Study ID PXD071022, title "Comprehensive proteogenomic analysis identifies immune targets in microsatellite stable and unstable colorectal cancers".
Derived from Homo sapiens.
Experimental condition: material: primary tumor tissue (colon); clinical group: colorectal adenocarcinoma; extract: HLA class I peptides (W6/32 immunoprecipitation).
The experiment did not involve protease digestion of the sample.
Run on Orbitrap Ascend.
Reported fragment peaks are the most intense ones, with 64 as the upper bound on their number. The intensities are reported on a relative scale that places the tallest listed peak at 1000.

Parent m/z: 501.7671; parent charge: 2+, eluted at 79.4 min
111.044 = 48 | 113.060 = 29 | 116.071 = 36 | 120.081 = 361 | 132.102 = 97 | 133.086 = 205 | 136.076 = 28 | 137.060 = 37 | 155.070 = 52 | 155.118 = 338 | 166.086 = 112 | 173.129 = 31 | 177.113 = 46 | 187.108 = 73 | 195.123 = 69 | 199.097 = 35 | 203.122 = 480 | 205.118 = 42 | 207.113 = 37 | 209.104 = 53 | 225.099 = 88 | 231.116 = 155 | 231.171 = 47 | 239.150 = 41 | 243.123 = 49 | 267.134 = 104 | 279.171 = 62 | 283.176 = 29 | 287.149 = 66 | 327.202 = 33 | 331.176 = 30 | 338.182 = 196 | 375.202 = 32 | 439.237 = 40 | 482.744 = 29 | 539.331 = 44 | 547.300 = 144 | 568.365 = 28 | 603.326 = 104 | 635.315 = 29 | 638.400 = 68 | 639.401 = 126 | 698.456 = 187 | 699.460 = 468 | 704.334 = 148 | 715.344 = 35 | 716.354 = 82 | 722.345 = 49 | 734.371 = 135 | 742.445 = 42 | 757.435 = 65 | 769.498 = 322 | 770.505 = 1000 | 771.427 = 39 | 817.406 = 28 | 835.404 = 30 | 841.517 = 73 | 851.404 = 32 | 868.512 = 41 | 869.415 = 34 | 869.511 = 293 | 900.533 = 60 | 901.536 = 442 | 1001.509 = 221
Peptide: SHITGLDLF (fairly confident, 90%)
PTMs: none | Elemental formula: C46H71N11O14 | Calculated mass: 1001.5182 Da | Bonds covered: 4 of 8 | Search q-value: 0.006 | Protein match: Protein FAM200A (FAM200A, Q8TCP9) | Location: 180-188 | Order not fixed by the main ion series: S1-H2, T4-D7
Ion assignments: Imm-F (120.081), b3 (338.182), y1 (166.086), b2 (225.099), y2 (279.171)
Further peaks fit a co-eluting peptide: VMAPRTVLL (2+), giving y1 (132.102), b2 (231.116), y6 (698.456), y7 (769.498), b8 (868.512), y8 (900.533)